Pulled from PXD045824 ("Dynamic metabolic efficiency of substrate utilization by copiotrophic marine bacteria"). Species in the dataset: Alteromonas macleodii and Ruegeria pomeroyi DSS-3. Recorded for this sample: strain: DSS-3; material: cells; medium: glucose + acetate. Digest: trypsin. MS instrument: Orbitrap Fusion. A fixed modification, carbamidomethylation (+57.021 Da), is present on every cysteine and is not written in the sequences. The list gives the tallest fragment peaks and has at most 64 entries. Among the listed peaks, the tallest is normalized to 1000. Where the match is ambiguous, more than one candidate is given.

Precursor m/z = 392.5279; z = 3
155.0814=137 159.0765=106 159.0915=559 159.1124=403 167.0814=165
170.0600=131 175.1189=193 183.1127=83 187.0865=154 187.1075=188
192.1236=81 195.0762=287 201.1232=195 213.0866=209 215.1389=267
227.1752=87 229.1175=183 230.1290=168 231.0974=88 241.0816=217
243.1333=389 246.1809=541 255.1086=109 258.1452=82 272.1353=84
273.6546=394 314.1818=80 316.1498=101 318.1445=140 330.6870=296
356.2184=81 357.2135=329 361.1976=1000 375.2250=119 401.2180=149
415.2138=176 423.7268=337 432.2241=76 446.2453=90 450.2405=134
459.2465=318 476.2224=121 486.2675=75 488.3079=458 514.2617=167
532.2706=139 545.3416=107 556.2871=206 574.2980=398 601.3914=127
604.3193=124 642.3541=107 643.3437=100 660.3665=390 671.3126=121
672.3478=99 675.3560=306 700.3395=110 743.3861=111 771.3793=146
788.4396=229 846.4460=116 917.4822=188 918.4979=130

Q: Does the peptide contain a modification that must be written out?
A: Nope.

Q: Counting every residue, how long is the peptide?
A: 9 residues.

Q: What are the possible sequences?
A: EEAWDRLEK (prob. 0.99)

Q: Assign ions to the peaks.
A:
y4	545.34
y5	660.37
y5²⁺	330.69
y6	846.45
y6²⁺	423.73
y7	917.48
y7²⁺	459.25
y2-H2O	258.15
y5-H2O	642.35
y5-NH3	643.34
y6-NH3²⁺	415.21
y7-H2O²⁺	450.24
b2-H2O	241.08
a2	231.10
internal-DRLE	514.26
W immonium	159.09
Another precursor seems to contribute: ASVELAKDWR, 3+, precursor 392.21. Ions: b2 159.08, y1 175.12, y2 361.20, y3 476.22, y4 604.32, y5 675.36, y6 788.44